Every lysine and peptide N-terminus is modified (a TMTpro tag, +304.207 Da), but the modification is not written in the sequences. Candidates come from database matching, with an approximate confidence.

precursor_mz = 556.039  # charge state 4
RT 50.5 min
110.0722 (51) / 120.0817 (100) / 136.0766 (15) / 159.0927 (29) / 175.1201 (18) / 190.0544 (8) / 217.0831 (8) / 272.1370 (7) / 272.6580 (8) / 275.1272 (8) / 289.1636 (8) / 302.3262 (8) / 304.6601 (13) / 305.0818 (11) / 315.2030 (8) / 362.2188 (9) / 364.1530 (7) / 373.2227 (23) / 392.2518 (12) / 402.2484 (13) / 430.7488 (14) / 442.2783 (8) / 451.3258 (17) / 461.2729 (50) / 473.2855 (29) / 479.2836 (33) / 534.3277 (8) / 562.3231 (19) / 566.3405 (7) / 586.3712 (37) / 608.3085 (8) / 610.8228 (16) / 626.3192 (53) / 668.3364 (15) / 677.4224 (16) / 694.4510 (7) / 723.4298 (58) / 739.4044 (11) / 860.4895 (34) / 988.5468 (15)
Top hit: SSM[Oxidation]LFDTMQHHLALNR (high)
Formula: C89[13C]7H154N26[15N]2O28S2
Bond coverage: 14 of 15
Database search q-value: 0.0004
Protein's organism: Mus musculus
Measured neutral mass: 2220.127 Da
Residues whose order the peaks leave open: T7-M8
Explained peaks: 175.1201 (y1) | 289.1636 (y2) | 402.2484 (y3) | 473.2855 (y4) | 586.3712 (y5) | 723.4298 (y6) | 362.2188 (y6++) | 860.4895 (y7) | 430.7488 (y7++) | 988.5468 (y8) | 610.8228 (y10++) | 668.3364 (y11++) | 392.2518 (b1) | 479.2836 (b2) | 626.3192 (b3) | 739.4044 (b4) | 272.1370 (y2-NH3) | 461.2729 (b2-H2O) | 562.3231 (b3-CH4SO) | 608.3085 (b3-H2O) | 217.0831 (DT internal) | 275.1272 (HH internal) | 364.1530 (FDT internal) | 110.0722 (Imm-H) | 120.0817 (Imm-F)

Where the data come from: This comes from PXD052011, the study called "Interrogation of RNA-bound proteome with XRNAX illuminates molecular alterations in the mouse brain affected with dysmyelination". The sample comes from Mus musculus. Protease used: trypsin. Peptides were fragmented with HCD and the spectra were recorded on Q Exactive HF-X.